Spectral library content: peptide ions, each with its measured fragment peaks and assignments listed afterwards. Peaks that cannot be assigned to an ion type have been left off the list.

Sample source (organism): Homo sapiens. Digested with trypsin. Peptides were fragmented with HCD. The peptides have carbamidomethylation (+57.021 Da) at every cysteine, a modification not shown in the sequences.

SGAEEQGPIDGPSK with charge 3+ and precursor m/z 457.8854
m_z=117.0671 intensity=8.6 label=a2
m_z=127.0878 intensity=10.0 label=internal GP-CO
m_z=129.0670 intensity=11.4 label=internal GA
m_z=129.1034 intensity=6.9 label=y1-H2O
m_z=130.0874 intensity=4.0 label=y1-NH3
m_z=145.0620 intensity=24.6 label=b2
m_z=147.1139 intensity=7.8 label=y1
m_z=155.0827 intensity=14.5 label=internal GP
m_z=173.0938 intensity=6.5 label=internal AE-CO
m_z=183.1507 intensity=19.0 label=internal PI-CO
m_z=201.0887 intensity=12.8 label=internal AE
m_z=211.1457 intensity=3.6 label=internal PI
m_z=216.0997 intensity=22.5 label=b3
m_z=234.1468 intensity=6.6 label=y2
m_z=240.0995 intensity=8.7 label=internal EQ-H2O
m_z=241.0837 intensity=9.1 label=internal EE-H2O
m_z=258.1104 intensity=11.1 label=internal EQ
m_z=259.0935 intensity=8.0 label=internal EE
m_z=270.1106 intensity=4.0 label=internal DGP
m_z=317.1480 intensity=4.3 label=a4
m_z=326.1743 intensity=5.3 label=internal PID
m_z=327.1327 intensity=13.2 label=b4-H2O
m_z=330.1333 intensity=8.5 label=internal AEE
m_z=331.1998 intensity=18.5 label=y3
m_z=345.1432 intensity=21.9 label=b4
m_z=357.1977 intensity=46.2 label=y7²⁺
m_z=369.1422 intensity=6.5 label=internal EEQ-H2O
m_z=370.2104 intensity=4.4 label=y4-H2O
m_z=383.1964 intensity=6.1 label=internal GPID
m_z=385.7090 intensity=6.2 label=y8²⁺
m_z=387.1539 intensity=5.0 label=internal EEQ
m_z=388.2220 intensity=88.8 label=y4
m_z=440.7317 intensity=4.7 label=y9-H2O²⁺
m_z=456.1761 intensity=9.9 label=b5-H2O
m_z=474.1873 intensity=23.9 label=b5
m_z=485.2399 intensity=10.6 label=y5-H2O
m_z=503.2502 intensity=100.0 label=y5
m_z=598.3240 intensity=5.8 label=y6-H2O
m_z=616.3348 intensity=47.8 label=y6
m_z=641.2599 intensity=9.2 label=b7-H2O
m_z=642.2445 intensity=10.4 label=b7-NH3
m_z=659.2687 intensity=14.3 label=b7
m_z=695.3806 intensity=5.0 label=y7-H2O
m_z=713.3878 intensity=56.8 label=y7
m_z=770.4095 intensity=50.0 label=y8
m_z=881.4426 intensity=6.9 label=y9-NH3
How sure: confident

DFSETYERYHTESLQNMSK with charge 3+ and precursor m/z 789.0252
m_z=110.0724 intensity=9.1 label=H immonium
m_z=120.0815 intensity=15.1 label=F immonium
m_z=129.1033 intensity=7.2 label=y1-H2O
m_z=130.0874 intensity=3.1 label=y1-NH3
m_z=147.1138 intensity=8.7 label=y1
m_z=216.1352 intensity=2.5 label=y2-H2O
m_z=217.0815 intensity=2.6 label=internal SE
m_z=234.1460 intensity=15.3 label=y2
m_z=235.1089 intensity=100.0 label=a2
m_z=263.1039 intensity=26.8 label=b2
m_z=332.1263 intensity=3.9 label=b3-H2O
m_z=350.1366 intensity=8.3 label=b3
m_z=365.1865 intensity=7.0 label=y3
m_z=461.1693 intensity=3.2 label=b4-H2O
m_z=479.2310 intensity=7.0 label=y4
m_z=580.2208 intensity=3.0 label=b5
m_z=664.7850 intensity=7.1 label=b10²⁺
m_z=701.6557 intensity=9.9 label=y17³⁺
m_z=715.3068 intensity=2.6 label=b11²⁺
m_z=720.3718 intensity=3.3 label=y6
m_z=747.3694 intensity=3.0 label=y12²⁺
m_z=783.0173 intensity=20.7 label=parent-H2O³⁺
m_z=783.3528 intensity=37.5 label=parent-NH3³⁺
m_z=807.4059 intensity=11.0 label=y7
m_z=811.8900 intensity=11.0 label=y13²⁺
m_z=814.3419 intensity=2.7 label=b13-H2O²⁺
m_z=870.8862 intensity=8.3 label=b14-H2O²⁺
m_z=893.4163 intensity=14.7 label=y14²⁺
m_z=893.9157 intensity=20.9 label=y14²⁺ M+1
m_z=935.4302 intensity=9.4 label=y15-NH3²⁺
m_z=936.4438 intensity=13.6 label=y8
m_z=943.9417 intensity=39.7 label=y15²⁺
m_z=991.9445 intensity=2.9 label=b16-H2O²⁺
m_z=992.4284 intensity=6.0 label=b16-NH3²⁺
m_z=999.9499 intensity=3.6 label=y16-NH3²⁺
m_z=1000.4456 intensity=6.5 label=y16-NH3²⁺ M+1
m_z=1000.9485 intensity=11.7 label=b16²⁺
m_z=1008.4639 intensity=21.3 label=y16²⁺
m_z=1037.4991 intensity=16.6 label=y9
m_z=1042.9718 intensity=11.5 label=y17-H2O²⁺
m_z=1043.4767 intensity=18.0 label=y17-NH3²⁺
m_z=1051.9795 intensity=52.4 label=y17²⁺
m_z=1066.4648 intensity=3.6 label=b17²⁺
m_z=1191.5050 intensity=7.0 label=b9
How sure: confident

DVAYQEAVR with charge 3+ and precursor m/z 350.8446
m_z=136.0764 intensity=72.7 label=Y immonium
m_z=158.0932 intensity=8.0 label=y1-NH3
m_z=175.1198 intensity=55.6 label=y1
m_z=187.1083 intensity=100.0 label=a2
m_z=201.0867 intensity=4.4 label=internal EA
m_z=207.1141 intensity=42.0 label=internal AY-CO
m_z=215.1032 intensity=63.0 label=b2
m_z=235.1087 intensity=13.0 label=internal AY
m_z=274.1891 intensity=47.9 label=y2
m_z=286.1409 intensity=43.2 label=b3
m_z=345.2253 intensity=70.6 label=y3
m_z=456.2585 intensity=8.4 label=y4-H2O
m_z=474.2714 intensity=40.9 label=y4
m_z=585.3054 intensity=22.2 label=y5-NH3
m_z=602.3272 intensity=21.5 label=y5
How sure: fairly confident

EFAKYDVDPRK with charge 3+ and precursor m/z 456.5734
m_z=120.0822 intensity=10.9 label=F immonium
m_z=129.1037 intensity=55.1 label=y1-H2O
m_z=130.0878 intensity=8.0 label=y1-NH3
m_z=136.0772 intensity=11.1 label=Y immonium
m_z=147.1143 intensity=8.9 label=y1
m_z=187.1102 intensity=3.7 label=internal DV-CO
m_z=192.1255 intensity=6.5 label=y3-NH3²⁺
m_z=200.1415 intensity=11.9 label=internal AK
m_z=200.6391 intensity=49.1 label=y3²⁺
m_z=215.1043 intensity=4.6 label=internal DV
m_z=249.1262 intensity=10.9 label=a2
m_z=254.1637 intensity=9.3 label=internal PR
m_z=279.1000 intensity=8.4 label=internal YD
m_z=303.2167 intensity=4.7 label=y2
m_z=307.6870 intensity=9.7 label=y5²⁺
m_z=383.2455 intensity=4.2 label=y3-NH3
m_z=400.2708 intensity=100.0 label=y3
m_z=407.1966 intensity=5.7 label=internal KYD
m_z=446.7340 intensity=3.9 label=y7²⁺
m_z=450.5706 intensity=10.7 label=parent-H2O³⁺
m_z=450.9055 intensity=12.3 label=parent-H2O³⁺ M+1
m_z=458.2444 intensity=5.5 label=b4-H2O
m_z=515.2989 intensity=5.7 label=y4
m_z=546.3026 intensity=4.7 label=y9²⁺
m_z=614.3673 intensity=2.2 label=y5
m_z=729.3940 intensity=3.7 label=y6
m_z=736.3373 intensity=33.2 label=b6-H2O
m_z=892.4601 intensity=7.6 label=y7
m_z=950.4390 intensity=6.1 label=b8-H2O
How sure: confident